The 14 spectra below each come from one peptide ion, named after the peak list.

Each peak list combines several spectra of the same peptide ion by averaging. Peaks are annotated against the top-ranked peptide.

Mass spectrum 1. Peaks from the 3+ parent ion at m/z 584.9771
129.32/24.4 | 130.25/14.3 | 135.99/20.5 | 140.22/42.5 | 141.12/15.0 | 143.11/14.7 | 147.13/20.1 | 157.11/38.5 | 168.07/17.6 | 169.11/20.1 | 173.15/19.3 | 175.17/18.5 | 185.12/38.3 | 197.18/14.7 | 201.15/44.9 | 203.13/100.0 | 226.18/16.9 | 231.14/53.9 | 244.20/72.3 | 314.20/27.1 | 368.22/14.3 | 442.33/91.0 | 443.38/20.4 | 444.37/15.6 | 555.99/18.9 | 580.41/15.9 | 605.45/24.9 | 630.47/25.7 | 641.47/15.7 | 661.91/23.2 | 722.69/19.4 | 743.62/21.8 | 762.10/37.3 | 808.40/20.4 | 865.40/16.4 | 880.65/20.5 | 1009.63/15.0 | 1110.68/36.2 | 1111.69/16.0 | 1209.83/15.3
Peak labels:
* 147.13 = y1
* 203.13 = a2
* 226.18 = y2-H2O
* 231.14 = b2
* 244.20 = y2
* 444.37 = y4
* 555.99 = y9++
* 605.45 = y10++
* 630.47 = y5
* 661.91 = y11++
* 743.62 = y6
* 762.10 = y13++
* 880.65 = y7
* 1009.63 = y8
* 1110.68 = y9
* 1111.69 = y9 isotope
* 1209.83 = y10
Best hit: TEAELVTEHIWSLPK
Certainty: near certain

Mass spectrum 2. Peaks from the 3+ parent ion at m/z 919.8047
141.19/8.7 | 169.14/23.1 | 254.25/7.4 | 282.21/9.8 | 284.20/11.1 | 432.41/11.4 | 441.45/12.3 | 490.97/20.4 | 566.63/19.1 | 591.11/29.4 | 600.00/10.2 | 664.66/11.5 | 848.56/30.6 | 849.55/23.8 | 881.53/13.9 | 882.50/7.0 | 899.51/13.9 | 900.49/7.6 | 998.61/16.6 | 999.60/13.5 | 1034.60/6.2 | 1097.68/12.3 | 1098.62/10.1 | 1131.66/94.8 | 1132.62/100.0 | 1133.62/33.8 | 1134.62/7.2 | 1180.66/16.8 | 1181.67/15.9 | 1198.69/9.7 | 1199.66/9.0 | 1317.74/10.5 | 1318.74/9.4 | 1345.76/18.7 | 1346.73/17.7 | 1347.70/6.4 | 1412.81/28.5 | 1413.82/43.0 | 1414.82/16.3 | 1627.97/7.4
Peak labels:
* 254.25 = b2
* 441.45 = b9-H2O++
* 490.97 = b10-H2O++
* 566.63 = y9++
* 591.11 = b12-H2O++
* 600.00 = b12++
* 664.66 = b13-H2O++
* 848.56 = y6
* 881.53 = b9-H2O
* 899.51 = b9
* 900.49 = b9 isotope
* 998.61 = b10
* 1034.60 = y8
* 1097.68 = b11
* 1098.62 = b11 isotope
* 1131.66 = y9
* 1180.66 = b12-H2O
* 1198.69 = b12
* 1199.66 = b12 isotope
* 1317.74 = a13
* 1345.76 = b13
* 1346.73 = b13 isotope
* 1412.81 = y12
Best hit: RPAAAEESSVVTFPAIPGEPVYQWR
Certainty: very likely

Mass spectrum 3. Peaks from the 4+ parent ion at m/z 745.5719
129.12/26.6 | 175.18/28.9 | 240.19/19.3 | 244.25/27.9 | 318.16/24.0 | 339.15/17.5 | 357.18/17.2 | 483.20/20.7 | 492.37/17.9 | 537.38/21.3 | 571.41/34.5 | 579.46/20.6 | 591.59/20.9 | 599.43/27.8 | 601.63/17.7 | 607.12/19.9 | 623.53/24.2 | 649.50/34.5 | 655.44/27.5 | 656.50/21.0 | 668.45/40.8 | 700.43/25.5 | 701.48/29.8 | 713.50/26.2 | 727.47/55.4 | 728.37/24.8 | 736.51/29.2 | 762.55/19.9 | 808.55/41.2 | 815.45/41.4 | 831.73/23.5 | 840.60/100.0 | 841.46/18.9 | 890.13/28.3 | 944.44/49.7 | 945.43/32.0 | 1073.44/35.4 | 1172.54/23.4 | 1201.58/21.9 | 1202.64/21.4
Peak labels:
* 175.18 = y1
* 244.25 = b2
* 537.38 = b9++
* 571.41 = b5
* 601.63 = b10++
* 655.44 = y11++
* 700.43 = b6
* 762.55 = y13++
* 815.45 = b7
* 840.60 = y15++
* 890.13 = y16++
* 944.44 = b8
* 945.43 = b8 isotope
* 1073.44 = b9
* 1172.54 = y10
* 1201.58 = b10
Best hit: SRPTEEDEEQVGVVDHSDNNGEM[Oxidation]YAR
Certainty: near certain

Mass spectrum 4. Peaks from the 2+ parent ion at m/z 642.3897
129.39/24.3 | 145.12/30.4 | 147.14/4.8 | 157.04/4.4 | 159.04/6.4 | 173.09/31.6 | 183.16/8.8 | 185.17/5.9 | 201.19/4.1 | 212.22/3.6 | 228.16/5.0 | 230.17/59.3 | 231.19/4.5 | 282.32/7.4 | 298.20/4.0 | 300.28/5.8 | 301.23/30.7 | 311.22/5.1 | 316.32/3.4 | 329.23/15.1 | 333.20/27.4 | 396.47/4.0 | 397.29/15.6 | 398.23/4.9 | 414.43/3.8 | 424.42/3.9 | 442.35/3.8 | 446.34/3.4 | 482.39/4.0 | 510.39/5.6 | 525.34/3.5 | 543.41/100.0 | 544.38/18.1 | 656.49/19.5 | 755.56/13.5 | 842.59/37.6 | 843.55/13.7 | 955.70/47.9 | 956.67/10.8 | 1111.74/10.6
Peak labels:
* 145.12 = a2
* 147.14 = y1
* 159.04 = imm W
* 173.09 = b2
* 212.22 = b3-H2O
* 230.17 = b3
* 301.23 = a4
* 311.22 = b4-H2O
* 316.32 = y2-NH3
* 329.23 = b4
* 333.20 = y2
* 414.43 = a5
* 424.42 = b5-H2O
* 442.35 = b5
* 446.34 = y3
* 525.34 = y4-H2O
* 543.41 = y4
* 544.38 = y4 isotope
* 656.49 = y5
* 755.56 = y6
* 842.59 = y7
* 843.55 = y7 isotope
* 955.70 = y8
* 956.67 = y8 isotope
* 1111.74 = y10
Best hit: TAGVLSVIPLWK
Certainty: near certain

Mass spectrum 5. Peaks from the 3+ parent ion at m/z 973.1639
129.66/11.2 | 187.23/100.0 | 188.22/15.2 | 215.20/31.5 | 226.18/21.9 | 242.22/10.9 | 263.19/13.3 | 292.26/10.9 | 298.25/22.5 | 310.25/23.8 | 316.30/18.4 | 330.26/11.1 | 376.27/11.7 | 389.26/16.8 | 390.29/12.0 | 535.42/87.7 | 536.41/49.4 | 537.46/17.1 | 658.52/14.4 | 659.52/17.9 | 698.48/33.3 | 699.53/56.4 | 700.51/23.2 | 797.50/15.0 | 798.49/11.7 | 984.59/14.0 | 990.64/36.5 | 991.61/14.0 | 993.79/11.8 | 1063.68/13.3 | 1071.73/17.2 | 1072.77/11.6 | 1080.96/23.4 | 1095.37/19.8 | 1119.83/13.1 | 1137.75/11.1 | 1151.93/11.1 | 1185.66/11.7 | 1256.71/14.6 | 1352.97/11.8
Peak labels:
* 187.23 = a2
* 215.20 = b2
* 292.26 = y2-H2O
* 298.25 = b3-H2O
* 310.25 = y2
* 316.30 = b3
* 330.26 = b6++
* 536.41 = y4
* 537.46 = y4 isotope
* 659.52 = b6
* 699.53 = y5
* 700.51 = y5 isotope
* 798.49 = y6
* 984.59 = y7
* 1071.73 = y8 or y19-H2O++
* 1080.96 = y19++
* 1185.66 = y9
* 1256.71 = y10
Best hit: TITIDDVPGHGPIVFVANSWVYPQ[Deamidated]YK
Certainty: very likely

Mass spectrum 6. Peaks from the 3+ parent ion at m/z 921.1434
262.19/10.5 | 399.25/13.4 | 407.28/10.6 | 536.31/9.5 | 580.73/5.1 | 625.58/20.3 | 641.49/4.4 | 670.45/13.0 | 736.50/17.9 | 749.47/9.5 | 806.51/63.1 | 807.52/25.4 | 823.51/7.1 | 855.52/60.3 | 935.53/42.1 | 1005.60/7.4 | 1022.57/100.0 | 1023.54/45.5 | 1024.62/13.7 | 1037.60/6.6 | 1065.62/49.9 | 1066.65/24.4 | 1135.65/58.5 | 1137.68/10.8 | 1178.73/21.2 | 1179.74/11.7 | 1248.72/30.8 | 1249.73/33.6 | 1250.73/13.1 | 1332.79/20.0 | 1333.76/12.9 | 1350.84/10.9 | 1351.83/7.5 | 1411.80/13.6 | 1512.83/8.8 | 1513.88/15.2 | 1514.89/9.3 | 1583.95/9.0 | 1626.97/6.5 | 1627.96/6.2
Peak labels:
* 262.19 = y2
* 536.31 = b5-H2O
* 625.58 = b11++
* 641.49 = a6
* 806.51 = y8
* 807.52 = y8 isotope
* 855.52 = b7
* 935.53 = y9
* 1022.57 = y10
* 1023.54 = y10 isotope
* 1037.60 = a9
* 1065.62 = b9
* 1066.65 = b9 isotope
* 1135.65 = y11
* 1178.73 = b10 or b21++
* 1248.72 = y12
* 1249.73 = b11
* 1332.79 = b12-H2O
* 1333.76 = b12-H2O isotope
* 1350.84 = b12
* 1351.83 = b12 isotope
* 1411.80 = y13
* 1512.83 = y14
* 1513.88 = b13
* 1514.89 = b13 isotope
* 1583.95 = y15
* 1626.97 = b14
* 1627.96 = b14 isotope
Best hit: RNSVPDWPLIATYLISEASLEGSSR
Certainty: very likely

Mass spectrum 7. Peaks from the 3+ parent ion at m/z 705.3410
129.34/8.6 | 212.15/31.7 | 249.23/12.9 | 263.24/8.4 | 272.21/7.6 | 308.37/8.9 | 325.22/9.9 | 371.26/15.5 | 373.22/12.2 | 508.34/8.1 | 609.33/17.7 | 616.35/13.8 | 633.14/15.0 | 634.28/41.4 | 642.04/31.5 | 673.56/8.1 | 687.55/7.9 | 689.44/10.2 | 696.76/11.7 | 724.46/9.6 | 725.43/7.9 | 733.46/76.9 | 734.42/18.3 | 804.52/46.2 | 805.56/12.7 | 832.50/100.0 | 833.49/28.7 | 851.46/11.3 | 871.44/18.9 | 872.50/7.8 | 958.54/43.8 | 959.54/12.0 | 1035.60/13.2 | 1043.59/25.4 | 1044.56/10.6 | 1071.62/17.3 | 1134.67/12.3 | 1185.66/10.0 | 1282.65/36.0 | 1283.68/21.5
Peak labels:
* 371.26 = y3
* 373.22 = b3
* 508.34 = y4
* 609.33 = y5
* 616.35 = b5-H2O
* 634.28 = b5
* 642.04 = y11++
* 724.46 = y6
* 733.46 = b6
* 734.42 = b6 isotope
* 832.50 = b7
* 833.49 = b7 isotope
* 871.44 = y7
* 958.54 = y8
* 959.54 = y8 isotope
* 1043.59 = b9
* 1044.56 = b9 isotope
* 1071.62 = y9
* 1185.66 = y10
* 1282.65 = y11
* 1283.68 = y11 isotope
Best hit: RTDC[Carbamidomethyl]TVVPNLSFDTHHSK
Certainty: near certain

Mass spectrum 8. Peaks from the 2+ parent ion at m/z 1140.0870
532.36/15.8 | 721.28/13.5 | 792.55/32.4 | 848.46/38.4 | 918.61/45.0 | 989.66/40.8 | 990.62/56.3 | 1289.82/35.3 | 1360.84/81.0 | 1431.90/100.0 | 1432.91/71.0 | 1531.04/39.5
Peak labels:
* 532.36 = b5-NH3
* 721.28 = a7
* 848.46 = b8
* 918.61 = y9
* 989.66 = y10
* 990.62 = b10
* 1289.82 = y13
* 1360.84 = y14
* 1431.90 = y15
* 1432.91 = y15 isotope
* 1531.04 = y16
Best hit: SQDFAAEVAAQTAAKPPPSAPPK
Certainty: very likely

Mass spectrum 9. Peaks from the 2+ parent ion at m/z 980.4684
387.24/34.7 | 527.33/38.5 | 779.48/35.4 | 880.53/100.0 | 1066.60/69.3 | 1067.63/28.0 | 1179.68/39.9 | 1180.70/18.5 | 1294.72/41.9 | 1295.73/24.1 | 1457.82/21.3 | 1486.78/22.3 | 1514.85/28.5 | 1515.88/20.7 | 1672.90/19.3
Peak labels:
* 779.48 = y7
* 880.53 = y8
* 1066.60 = y10
* 1067.63 = y10 isotope
* 1179.68 = y11
* 1180.70 = y11 isotope
* 1294.72 = y12
* 1295.73 = y12 isotope
* 1457.82 = y13
* 1514.85 = y14
* 1515.88 = y14 isotope
* 1672.90 = y16
Best hit: SSIGTGYDLSVTTFSPDGR
Certainty: very likely

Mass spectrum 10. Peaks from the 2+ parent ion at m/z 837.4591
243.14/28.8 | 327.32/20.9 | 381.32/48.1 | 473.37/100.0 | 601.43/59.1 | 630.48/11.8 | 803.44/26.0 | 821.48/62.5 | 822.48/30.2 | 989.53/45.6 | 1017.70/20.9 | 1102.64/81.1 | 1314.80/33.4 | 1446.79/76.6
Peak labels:
* 243.14 = y2-H2O
* 473.37 = y4
* 601.43 = b5
* 630.48 = a6
* 803.44 = b7-H2O
* 821.48 = b7
* 822.48 = b7 isotope
* 989.53 = b9
* 1102.64 = b10
* 1314.80 = b12
* 1446.79 = y13
Best hit: VKDEEGYPAIVLVNK
Certainty: near certain

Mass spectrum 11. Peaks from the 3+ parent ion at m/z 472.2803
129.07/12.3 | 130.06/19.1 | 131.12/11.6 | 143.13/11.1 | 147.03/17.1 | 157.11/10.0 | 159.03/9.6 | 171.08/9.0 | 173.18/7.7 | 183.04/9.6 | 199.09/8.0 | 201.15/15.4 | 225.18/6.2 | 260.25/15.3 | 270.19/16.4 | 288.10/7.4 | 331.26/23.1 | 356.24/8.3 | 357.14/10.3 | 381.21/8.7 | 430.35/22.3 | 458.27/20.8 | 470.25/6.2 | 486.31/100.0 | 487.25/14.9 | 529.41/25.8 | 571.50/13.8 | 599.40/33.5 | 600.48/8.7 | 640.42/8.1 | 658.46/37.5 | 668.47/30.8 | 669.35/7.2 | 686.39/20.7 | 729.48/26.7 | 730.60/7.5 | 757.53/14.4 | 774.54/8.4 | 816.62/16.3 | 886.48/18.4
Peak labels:
* 129.07 = a1 or y1-H2O
* 147.03 = y1
* 260.25 = y2
* 270.19 = b2
* 331.26 = y3
* 356.24 = y7-H2O++
* 430.35 = y4
* 458.27 = a4
* 486.31 = b4
* 487.25 = b4 isotope
* 529.41 = y5
* 599.40 = b5
* 600.48 = b5 isotope
* 640.42 = y6-H2O
* 658.46 = y6
* 668.47 = b6-H2O
* 686.39 = b6
* 729.48 = y7
* 730.60 = y7 isotope
* 757.53 = b7
* 816.62 = y8
* 886.48 = b8
Best hit: RISELSAEVVAIK
Certainty: near certain

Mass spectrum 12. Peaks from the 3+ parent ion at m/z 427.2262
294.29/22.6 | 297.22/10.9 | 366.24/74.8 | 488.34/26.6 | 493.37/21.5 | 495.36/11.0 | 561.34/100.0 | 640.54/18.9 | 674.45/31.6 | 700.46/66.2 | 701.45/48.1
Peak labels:
* 366.24 = y7++
* 561.34 = y5
* 674.45 = y6
Best hit: VAHQLGLDDPSK
Certainty: very likely

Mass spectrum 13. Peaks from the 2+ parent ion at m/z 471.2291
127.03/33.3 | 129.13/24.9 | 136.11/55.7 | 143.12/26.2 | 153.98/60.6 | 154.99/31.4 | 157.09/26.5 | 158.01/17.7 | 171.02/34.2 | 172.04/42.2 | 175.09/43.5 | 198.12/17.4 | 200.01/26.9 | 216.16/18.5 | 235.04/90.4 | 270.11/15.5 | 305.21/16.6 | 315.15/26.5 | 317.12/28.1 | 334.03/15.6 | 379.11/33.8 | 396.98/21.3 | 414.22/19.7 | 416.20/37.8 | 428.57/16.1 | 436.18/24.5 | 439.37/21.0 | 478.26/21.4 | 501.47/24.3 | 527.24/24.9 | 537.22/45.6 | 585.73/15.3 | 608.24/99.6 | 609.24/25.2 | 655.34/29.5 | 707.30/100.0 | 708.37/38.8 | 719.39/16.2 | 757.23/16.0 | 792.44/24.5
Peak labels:
* 157.09 = y1-H2O
* 175.09 = y1
* 235.04 = b2
* 334.03 = b3
* 379.11 = y3
* 436.18 = y4
* 537.22 = y5
* 608.24 = y6
* 609.24 = y6 isotope
* 707.30 = y7
* 708.37 = y7 isotope
Best hit: SM[Oxidation]VATGGFR
Certainty: near certain

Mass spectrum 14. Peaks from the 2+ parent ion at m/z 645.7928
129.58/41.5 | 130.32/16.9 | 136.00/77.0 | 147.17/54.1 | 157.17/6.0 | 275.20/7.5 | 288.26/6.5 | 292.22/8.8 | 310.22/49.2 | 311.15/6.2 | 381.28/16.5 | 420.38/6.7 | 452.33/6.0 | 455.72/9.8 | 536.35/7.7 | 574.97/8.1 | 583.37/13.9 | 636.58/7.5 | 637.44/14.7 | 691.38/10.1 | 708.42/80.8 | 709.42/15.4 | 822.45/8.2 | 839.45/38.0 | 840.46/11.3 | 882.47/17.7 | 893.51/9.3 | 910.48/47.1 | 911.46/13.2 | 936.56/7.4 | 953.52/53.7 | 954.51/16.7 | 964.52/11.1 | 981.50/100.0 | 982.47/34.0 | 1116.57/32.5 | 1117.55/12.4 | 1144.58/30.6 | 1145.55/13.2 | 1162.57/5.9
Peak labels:
* 136.00 = imm Y
* 147.17 = y1
* 288.26 = b5-H2O++
* 292.22 = a2 or y2-H2O
* 310.22 = y2
* 381.28 = y3
* 420.38 = b7++
* 452.33 = y4
* 455.72 = b8++
* 536.35 = b4
* 583.37 = y5
* 691.38 = b6-NH3
* 708.42 = b6
* 709.42 = b6 isotope
* 822.45 = b7-NH3
* 839.45 = b7
* 840.46 = b7 isotope
* 882.47 = a8
* 893.51 = b8-NH3
* 910.48 = b8
* 911.46 = b8 isotope
* 953.52 = a9 or y9-H2O
* 964.52 = b9-NH3
* 981.50 = b9
* 982.47 = b9 isotope
* 1116.57 = a10 or y10-H2O
* 1144.58 = b10
* 1145.55 = b10 isotope
Best hit: RYSEGDMAAYK
Certainty: near certain

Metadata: This one is from Zea mays. Fragmentation | HCD. MS2 resolution: low (0.5 m/z tolerance).